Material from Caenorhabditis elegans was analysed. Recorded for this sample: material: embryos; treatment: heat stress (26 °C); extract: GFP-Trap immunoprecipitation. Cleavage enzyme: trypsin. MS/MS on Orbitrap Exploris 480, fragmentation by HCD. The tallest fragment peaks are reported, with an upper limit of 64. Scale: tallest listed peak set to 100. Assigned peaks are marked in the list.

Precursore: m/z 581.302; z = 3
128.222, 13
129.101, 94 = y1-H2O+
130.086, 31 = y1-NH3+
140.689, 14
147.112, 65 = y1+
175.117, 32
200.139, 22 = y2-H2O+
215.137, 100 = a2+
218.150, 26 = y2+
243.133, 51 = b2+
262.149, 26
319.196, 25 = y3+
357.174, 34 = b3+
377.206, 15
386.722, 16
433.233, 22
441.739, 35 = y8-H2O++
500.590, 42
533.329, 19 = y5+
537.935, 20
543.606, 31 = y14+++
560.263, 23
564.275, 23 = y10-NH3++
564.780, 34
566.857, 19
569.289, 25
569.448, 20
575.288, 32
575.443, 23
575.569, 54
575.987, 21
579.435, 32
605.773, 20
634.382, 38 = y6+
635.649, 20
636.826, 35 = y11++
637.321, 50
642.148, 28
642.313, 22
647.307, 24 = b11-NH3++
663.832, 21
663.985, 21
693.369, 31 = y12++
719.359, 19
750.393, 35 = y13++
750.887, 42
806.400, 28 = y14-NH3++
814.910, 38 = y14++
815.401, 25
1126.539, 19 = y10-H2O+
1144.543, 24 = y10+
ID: IENLKEDEHTTITAK
Confidence: 99%
Calculated mass: 1740.8894 Da; Intensity explained: 53%; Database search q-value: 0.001; Organism: Caenorhabditis elegans; Neutral mass: 1740.884 Da; Residues whose order the peaks leave open: E6-H9, T11-I12